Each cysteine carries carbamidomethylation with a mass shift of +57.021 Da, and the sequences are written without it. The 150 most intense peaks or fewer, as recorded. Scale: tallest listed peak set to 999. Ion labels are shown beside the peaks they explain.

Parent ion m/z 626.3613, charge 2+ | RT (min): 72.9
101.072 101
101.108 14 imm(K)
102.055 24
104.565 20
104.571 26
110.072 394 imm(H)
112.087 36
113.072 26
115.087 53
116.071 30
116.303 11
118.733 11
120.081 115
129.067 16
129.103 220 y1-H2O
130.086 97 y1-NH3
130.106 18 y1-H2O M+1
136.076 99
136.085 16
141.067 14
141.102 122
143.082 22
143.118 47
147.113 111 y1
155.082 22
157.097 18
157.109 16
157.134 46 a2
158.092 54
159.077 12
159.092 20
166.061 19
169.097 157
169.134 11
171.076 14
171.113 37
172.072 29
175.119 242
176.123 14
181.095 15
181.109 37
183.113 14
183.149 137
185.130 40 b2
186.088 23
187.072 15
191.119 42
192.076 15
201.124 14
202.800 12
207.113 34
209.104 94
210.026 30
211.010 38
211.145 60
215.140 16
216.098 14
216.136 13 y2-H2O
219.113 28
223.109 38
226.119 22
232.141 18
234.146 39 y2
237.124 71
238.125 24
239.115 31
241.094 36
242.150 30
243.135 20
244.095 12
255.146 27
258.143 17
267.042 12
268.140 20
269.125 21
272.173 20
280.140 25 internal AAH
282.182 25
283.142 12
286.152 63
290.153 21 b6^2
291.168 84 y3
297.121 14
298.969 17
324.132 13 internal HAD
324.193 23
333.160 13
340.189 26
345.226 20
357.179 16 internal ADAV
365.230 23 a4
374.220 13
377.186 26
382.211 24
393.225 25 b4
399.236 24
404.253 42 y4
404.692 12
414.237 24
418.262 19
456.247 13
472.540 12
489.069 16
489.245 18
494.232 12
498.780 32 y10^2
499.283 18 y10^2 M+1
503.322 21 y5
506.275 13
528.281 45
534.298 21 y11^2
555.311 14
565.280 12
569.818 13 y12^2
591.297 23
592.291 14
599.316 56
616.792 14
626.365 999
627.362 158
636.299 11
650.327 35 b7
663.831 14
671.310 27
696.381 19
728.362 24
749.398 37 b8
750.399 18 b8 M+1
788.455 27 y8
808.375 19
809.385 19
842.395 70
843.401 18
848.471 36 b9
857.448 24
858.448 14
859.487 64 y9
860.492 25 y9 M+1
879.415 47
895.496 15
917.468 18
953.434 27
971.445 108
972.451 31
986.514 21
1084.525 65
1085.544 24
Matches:
1) IAAHADAVVIGSK	90%
Formula: C55H94N16O17; Calculated mass: 1250.6983 Da; Backbone bonds with an ion: 12 of 12; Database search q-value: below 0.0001; Protein match: Tryptophan synthase alpha chain (trpA, Q7WD05); Position in protein: 227-239; Species: Bordetella bronchiseptica; Order taken from the database: none

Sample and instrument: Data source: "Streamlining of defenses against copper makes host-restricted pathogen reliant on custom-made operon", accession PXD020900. The specimen is from Bordetella bronchiseptica. Conditions of this sample: material: cells; medium: Stainer-Scholte medium. The digest was prepared with trypsin. Source instrument: Q Exactive.